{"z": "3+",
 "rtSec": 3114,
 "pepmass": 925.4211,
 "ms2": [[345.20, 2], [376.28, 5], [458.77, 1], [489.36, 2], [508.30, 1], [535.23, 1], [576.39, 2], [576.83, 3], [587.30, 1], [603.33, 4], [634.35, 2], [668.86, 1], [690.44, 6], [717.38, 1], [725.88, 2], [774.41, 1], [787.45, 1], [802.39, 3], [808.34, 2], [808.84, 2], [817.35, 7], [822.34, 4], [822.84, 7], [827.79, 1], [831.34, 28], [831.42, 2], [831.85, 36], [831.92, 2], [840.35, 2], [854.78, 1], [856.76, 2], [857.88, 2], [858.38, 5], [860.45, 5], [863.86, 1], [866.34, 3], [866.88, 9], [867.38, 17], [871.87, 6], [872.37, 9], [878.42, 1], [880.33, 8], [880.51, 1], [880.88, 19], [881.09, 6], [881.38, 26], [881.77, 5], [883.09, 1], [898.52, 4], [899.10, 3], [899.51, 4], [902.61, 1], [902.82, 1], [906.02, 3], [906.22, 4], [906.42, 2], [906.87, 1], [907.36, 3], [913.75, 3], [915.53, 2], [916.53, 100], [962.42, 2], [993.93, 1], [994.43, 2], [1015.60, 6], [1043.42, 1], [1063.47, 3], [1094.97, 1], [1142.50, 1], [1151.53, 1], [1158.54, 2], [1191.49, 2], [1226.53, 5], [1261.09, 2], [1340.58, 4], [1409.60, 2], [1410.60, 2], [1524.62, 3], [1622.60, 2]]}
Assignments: 376.28 y1 +K(+229.16), 489.36 y2 +L, 576.39 y3 +S, 690.44 y4 +N, 916.53 y6 +PE, 458.77 y6++, 1015.60 y7 +V, 508.30 y7++, 576.83 y8++ +H, 634.35 y9++ +D, 345.20 b1 +(+229.16)-D, 587.30 b3 +QN, 802.39 b5 +TN, 962.42 b6 +C(+57.02), 1063.47 b7 +T, 1226.53 b8 +Y, 1340.58 b9 +N, 1622.60 b11 +S(+79.97)D, 880.33 b12++ +H, 898.52 y6-H2O, 668.86 y10-H3PO4++, 725.88 y11-H3PO4++, 1142.50 y17-H2O++, 1409.60 b10-H3PO4, 1524.62 b11-H3PO4, 831.34 b12-H3PO4++, 880.88 b13-H3PO4++, 993.93 b15-H3PO4++, 1191.49 b18-NH3++, 831.85 b12-H3PO4++ isotope, 881.38 b13-H3PO4++ isotope, 994.43 b15-H3PO4++ isotope, 1410.60 b10-H3PO4 isotope
Leading candidate: (+229.16)-DQNTNC(+57.02)TYNS(+79.97)DHVPENSLK(+229.16) (almost certain)
Monoisotopic mass: 2773.2420 Da | Precursor mass error: -0.2 ppm | Bond coverage: 15 of 18 | Organism: Plasmodium falciparum | Measured neutral mass: 2773.241 Da | Order not shown by the fragments: Q2-N3, T4-N5, P14-E15

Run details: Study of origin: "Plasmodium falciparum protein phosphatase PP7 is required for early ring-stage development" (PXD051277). The biological source of the sample is Plasmodium falciparum 3D7. Conditions of this sample: strain: 3D7 DiCre PP7-HA:loxP; material: schizonts (saponin-lysed parasite pellet); medium: RPMI 1640 with Albumax II in human erythrocytes; extract: SMOAC phosphopeptide enrichment, basic reversed-phase fractionation; tmt channels: vehicle (DMSO) vs rapamycin-induced PP7 disruption, 5 each; fraction: fraction 4. Proteins were digested with trypsin. Run on Orbitrap Eclipse, fragmented with CID.